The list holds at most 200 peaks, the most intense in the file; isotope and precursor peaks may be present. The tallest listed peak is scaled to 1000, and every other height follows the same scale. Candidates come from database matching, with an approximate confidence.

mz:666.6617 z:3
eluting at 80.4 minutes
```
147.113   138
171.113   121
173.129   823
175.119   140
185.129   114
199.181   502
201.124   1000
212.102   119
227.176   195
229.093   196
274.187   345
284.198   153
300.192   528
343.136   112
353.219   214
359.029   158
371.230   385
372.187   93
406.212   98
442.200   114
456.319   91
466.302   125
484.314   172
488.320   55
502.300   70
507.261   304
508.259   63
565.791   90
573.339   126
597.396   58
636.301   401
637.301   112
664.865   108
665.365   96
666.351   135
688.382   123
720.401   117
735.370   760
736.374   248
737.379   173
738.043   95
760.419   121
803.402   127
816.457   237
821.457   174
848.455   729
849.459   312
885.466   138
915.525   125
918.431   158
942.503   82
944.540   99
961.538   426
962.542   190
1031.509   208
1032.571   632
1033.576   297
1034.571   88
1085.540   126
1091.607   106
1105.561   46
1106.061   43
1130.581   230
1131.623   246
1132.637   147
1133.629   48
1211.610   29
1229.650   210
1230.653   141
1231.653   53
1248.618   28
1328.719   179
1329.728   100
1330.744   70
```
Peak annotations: [(175.119, "y1"), (274.187, "y2"), (372.187, "y3-17"), (502.300, "y4"), (573.339, "y5"), (720.401, "y6"), (821.457, "y7"), (1211.610, "y10")]
Interpretation: LNNGQYPNFETFALDVR (confidence 90%)
Modifications: none
Elemental formula: C90H132N24O28
Calculated mass: 1996.9643 Da
Precursor mass error: -0.5 ppm
Bond coverage: 7 of 16
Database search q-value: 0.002
Protein: Bromodomain adjacent to zinc finger domain protein 2B (Baz2b, A2AUY4)
Protein positions: 2069-2085
Species: Mus musculus
Neutral mass: 1996.963 Da
Order not shown by the fragments: L1-P7, N8-E10, L14-D15
Looks chimeric with: SLVALLVETQMK [z=2] - y1 147.113, b2 201.124, b3 300.192, b4 371.230, y3 406.212, b5 484.314, y4 507.261, b6 597.396, y5 636.301, y6 735.370, y7 848.455, y8 961.538

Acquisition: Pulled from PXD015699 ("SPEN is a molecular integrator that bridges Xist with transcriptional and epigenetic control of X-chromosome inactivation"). Sample source (organism): Mus musculus. Sample details: material: nuclear extract; extract: GFP-trap immunoprecipitate. Protease for the digest: trypsin. MS/MS on Q Exactive HF-X, fragmentation by HCD.